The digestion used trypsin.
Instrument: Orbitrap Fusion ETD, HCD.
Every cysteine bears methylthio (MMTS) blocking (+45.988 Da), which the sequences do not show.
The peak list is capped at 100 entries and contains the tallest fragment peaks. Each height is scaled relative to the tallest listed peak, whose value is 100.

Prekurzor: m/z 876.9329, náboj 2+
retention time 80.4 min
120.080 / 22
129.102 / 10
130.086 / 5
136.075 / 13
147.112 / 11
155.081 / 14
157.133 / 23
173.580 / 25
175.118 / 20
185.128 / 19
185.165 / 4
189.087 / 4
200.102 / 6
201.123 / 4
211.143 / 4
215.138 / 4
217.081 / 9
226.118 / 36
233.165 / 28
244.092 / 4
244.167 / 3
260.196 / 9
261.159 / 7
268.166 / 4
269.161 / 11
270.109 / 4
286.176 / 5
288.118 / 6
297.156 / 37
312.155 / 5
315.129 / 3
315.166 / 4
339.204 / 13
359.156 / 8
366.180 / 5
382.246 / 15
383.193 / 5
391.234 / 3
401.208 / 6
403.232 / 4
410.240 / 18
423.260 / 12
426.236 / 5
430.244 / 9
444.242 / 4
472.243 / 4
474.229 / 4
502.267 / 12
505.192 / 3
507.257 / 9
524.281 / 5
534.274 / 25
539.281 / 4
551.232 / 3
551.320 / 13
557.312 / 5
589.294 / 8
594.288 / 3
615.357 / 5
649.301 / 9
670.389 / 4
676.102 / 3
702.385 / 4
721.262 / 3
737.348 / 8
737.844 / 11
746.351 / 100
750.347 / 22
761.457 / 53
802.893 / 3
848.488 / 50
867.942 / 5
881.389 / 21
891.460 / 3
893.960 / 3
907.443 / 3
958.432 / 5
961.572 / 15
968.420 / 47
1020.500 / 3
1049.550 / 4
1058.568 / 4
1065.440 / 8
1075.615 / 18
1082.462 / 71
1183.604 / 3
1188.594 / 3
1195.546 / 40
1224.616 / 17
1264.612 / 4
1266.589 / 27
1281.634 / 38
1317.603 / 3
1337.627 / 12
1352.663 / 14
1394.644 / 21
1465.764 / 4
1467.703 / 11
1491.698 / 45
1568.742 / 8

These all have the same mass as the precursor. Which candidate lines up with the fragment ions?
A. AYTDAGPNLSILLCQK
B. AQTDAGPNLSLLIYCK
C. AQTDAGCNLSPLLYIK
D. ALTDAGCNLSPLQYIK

Option D: ALTDAGCNLSPLQYIK. How many b and y ions does each candidate match? 1 for A, 2 for B, 4 for C and 17 for D.

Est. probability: 99%
Matched peaks:
* 147.112 = y1
* 260.196 = y2
* 423.260 = y3
* 551.320 = y4
* 761.457 = y6
* 848.488 = y7
* 961.572 = y8
* 1075.615 = y9
* 1224.616 = y10
* 1281.634 = y11
* 1352.663 = y12
* 1467.703 = y13
* 1568.742 = y14
* 185.128 = b2
* 286.176 = b3
* 401.208 = b4
* 472.243 = b5
* 129.102 = y1-H2O
* 130.086 = y1-NH3
* 1264.612 = y11-NH3
* 268.166 = b3-H2O
* 383.193 = b4-H2O
* 157.133 = a2
* 867.942 = p-H2O(2+)
* 244.092 = int DAG
* 270.109 = int TDA-H2O
* 288.118 = int TDA
* 297.156 = int NLS-H2O
* 315.166 = int NLS
* 339.204 = int PLQ
* 426.236 = int SPLQ
* 502.267 = int PLQY
* 136.075 = imm(Y)
Looks chimeric with: FIPGAALNSMTDMLDR (2+), giving y1 175.118, b2 261.159, y3 403.232, y4 534.274, b6 557.312, y5 649.301, b7 670.389, y6 750.347, y7 881.389, y8 968.420, y9 1082.462, y10 1195.546, y11 1266.589, y12 1337.627, y13 1394.644, y14 1491.698